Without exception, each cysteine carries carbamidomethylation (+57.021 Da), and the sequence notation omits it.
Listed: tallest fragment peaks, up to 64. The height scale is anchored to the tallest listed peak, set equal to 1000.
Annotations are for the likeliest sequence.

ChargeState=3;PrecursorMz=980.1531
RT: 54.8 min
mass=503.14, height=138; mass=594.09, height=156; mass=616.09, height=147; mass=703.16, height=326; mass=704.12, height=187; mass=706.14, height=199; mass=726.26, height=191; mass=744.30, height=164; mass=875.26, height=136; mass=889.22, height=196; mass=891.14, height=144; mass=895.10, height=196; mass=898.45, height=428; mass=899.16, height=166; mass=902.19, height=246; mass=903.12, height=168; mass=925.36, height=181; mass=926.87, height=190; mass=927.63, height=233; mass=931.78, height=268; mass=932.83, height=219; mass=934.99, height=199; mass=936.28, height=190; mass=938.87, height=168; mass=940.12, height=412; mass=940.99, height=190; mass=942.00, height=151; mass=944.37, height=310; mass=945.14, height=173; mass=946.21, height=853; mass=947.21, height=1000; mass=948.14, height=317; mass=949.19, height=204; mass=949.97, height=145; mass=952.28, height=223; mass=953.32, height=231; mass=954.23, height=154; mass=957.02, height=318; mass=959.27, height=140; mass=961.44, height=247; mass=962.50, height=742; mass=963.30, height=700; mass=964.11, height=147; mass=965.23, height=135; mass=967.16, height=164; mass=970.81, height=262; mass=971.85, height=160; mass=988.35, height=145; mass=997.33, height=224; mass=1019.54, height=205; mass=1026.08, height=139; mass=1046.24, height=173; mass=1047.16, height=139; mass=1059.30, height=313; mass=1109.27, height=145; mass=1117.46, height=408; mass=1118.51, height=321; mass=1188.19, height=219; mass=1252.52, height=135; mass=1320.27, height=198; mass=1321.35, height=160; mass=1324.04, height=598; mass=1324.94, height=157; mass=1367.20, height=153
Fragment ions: 503.14 y4 | 616.09 y5 | 703.16 y6 | 889.22 y7 | 946.21 y8 | 1059.30 y9 | 744.30 y13++ | 898.45 y17++ | 947.21 y18++ | 1117.46 y22++ | 1324.04 y26++ | 706.14 b6 | 902.19 b8 | 1046.24 b10 | 726.26 b15++ | 940.12 b19++ | 704.12 y6 isotope | 903.12 b8 isotope | 1047.16 b10 isotope
Best candidate: YQGSNRPVSGPPPGGPTTEIGWSLEQAR [high, 99%]
PTMs: none | Molecular formula: C128H196N38O42 | Precursor mass error: +0.2 ppm | Matched intensity: 39% | Backbone bonds with an ion: 12 of 27 | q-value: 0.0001 | Order not shown by the fragments: Y1-Q2, G3-R6, P7-V8, S9-G10, P12-G15, P16-E19, E25-R28

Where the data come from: enzyme=trypsin. Acquired with CID fragmentation. MS2 resolution: low (0.5 m/z tolerance).